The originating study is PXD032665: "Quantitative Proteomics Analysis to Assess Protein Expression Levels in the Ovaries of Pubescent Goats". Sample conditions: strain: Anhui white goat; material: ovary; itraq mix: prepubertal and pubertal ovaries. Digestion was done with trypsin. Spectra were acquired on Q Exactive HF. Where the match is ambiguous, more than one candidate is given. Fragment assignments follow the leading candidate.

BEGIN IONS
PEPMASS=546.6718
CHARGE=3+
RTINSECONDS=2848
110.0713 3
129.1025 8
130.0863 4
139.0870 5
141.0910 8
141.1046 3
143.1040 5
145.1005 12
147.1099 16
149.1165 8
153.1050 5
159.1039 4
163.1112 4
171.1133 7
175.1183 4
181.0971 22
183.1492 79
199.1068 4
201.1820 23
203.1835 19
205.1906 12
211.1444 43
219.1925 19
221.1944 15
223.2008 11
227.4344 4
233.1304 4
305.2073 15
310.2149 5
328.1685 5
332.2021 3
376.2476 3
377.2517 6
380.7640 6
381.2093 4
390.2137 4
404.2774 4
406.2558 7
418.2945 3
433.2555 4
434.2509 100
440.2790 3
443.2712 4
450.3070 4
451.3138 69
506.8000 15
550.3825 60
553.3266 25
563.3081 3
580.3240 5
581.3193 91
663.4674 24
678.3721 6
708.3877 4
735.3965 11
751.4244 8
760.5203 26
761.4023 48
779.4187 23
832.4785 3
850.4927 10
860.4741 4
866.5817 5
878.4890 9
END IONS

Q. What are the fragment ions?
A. 171.11 is internal PT-CO | 181.10 is internal PT-H2O | 183.15 is internal PL-CO | 199.11 is internal PT | 211.14 is internal PL | 380.76 is y4^2 | 406.26 is a1 | 434.25 is b1 | 451.31 is y1 | 550.38 is y2 | 553.33 is a2 | 563.31 is b2-H2O | 581.32 is b2 | 663.47 is y3 | 678.37 is b3 | 751.42 is a4 | 760.52 is y4 | 761.40 is b4-H2O | 779.42 is b4 | 850.49 is a5 | 860.47 is b5-H2O | 878.49 is b5

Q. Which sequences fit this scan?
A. {"(itraq8)-EFPTVPLVK(itraq8)": 0.99}

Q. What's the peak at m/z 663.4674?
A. m/z 663.4674, ion y3, the last 3 residues (LVK), charge 1+.

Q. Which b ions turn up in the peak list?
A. b1, b2, b3, b4 and b5.